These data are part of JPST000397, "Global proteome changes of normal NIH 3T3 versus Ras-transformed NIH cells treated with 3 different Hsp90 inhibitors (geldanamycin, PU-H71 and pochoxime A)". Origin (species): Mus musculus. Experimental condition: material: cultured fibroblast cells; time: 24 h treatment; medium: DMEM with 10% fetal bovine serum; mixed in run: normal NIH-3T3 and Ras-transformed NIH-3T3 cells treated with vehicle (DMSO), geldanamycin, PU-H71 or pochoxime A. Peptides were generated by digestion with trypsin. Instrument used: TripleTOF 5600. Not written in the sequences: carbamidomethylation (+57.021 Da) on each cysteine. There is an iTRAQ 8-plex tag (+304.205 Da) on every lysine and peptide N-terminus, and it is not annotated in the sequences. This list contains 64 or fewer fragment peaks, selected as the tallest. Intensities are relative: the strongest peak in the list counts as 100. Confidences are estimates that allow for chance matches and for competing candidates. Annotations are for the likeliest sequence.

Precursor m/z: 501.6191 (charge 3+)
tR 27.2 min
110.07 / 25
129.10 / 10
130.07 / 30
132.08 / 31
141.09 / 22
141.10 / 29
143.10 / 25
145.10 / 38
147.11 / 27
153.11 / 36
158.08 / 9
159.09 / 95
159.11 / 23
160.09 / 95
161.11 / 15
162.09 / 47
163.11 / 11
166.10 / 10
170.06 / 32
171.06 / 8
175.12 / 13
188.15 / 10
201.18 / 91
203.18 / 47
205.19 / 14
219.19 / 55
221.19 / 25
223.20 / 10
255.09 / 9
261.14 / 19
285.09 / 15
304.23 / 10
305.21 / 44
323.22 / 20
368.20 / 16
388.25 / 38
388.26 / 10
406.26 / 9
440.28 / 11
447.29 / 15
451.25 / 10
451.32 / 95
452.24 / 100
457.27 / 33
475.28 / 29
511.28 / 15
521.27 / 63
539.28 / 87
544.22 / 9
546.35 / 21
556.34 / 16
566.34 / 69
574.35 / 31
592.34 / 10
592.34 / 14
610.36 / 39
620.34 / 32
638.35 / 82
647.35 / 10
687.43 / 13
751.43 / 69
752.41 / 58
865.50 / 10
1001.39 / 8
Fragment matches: 159.09: imm. W; 305.21: tag ion; 368.20: y3-NH3++; 451.32: y1; 452.24: b1; 475.28: b2-CH4SO; 511.28: a2; 521.27: b2-H2O; 539.28: b2; 566.34: y2; 574.35: b3-CH4SO; 610.36: a3; 620.34: b3-H2O; 638.35: b3; 687.43: b4-CH4SO; 751.43: b4; 752.41: y3; 865.50: y4
Proposed sequence: M[+15.9949]SVIWDK, probability 99%
Mods: oxidation on M1; Formula: C54[13C]14H111N15[15N]2O18S; Calculated mass: 1501.8424 Da; Precursor mass error: -4.6 ppm; Share of listed intensity explained: 47%; Measured neutral mass: 1501.835 Da